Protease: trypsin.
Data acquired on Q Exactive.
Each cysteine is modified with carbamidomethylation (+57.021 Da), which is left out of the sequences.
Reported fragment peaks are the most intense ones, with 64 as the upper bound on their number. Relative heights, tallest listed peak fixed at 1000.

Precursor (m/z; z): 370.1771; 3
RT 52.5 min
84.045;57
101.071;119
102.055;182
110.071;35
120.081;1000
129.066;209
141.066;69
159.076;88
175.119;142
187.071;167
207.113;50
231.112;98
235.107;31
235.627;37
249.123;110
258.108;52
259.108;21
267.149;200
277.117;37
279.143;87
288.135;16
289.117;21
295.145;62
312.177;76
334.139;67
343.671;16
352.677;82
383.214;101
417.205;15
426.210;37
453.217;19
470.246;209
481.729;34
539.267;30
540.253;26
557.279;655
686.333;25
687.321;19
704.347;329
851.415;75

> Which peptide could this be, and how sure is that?
AGEFFSSAHR, secure, 99%

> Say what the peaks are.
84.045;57 [imm E-H2O]
101.071;119 [a2]
102.055;182 [imm E]
110.071;35 [imm H]
120.081;1000 [imm F]
129.066;209 [b2]
141.066;69 [int(SA-H2O)]
159.076;88 [int(SA)]
175.119;142 [y1]
187.071;167 [int(GE)]
207.113;50 [int(FS-CO)]
231.112;98 [?]
235.107;31 [int(FS)]
235.627;37 [y4^2]
249.123;110 [int(EF-CO)]
258.108;52 [b3]
259.108;21 [int(EF-H2O)]
267.149;200 [int(FF-CO)]
277.117;37 [int(EF)]
279.143;87 [y5^2]
288.135;16 [?]
289.117;21 [?]
295.145;62 [int(FF)]
312.177;76 [y2]
334.139;67 [int(GEF)]
343.671;16 [y6-H2O^2]
352.677;82 [y6^2]
383.214;101 [y3]
417.205;15 [y7-H2O^2]
426.210;37 [y7^2]
453.217;19 [y4-NH3]
470.246;209 [y4]
481.729;34 [y8-H2O^2]
539.267;30 [y5-H2O]
540.253;26 [y5-NH3]
557.279;655 [y5]
686.333;25 [y6-H2O]
687.321;19 [y6-NH3]
704.347;329 [y6]
851.415;75 [y7]

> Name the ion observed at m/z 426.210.
m/z 426.210: y7^2, the last 7 residues (FFSSAHR), charge 2+.

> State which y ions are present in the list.
y1, y2, y3, y4, y5, y6 and y7.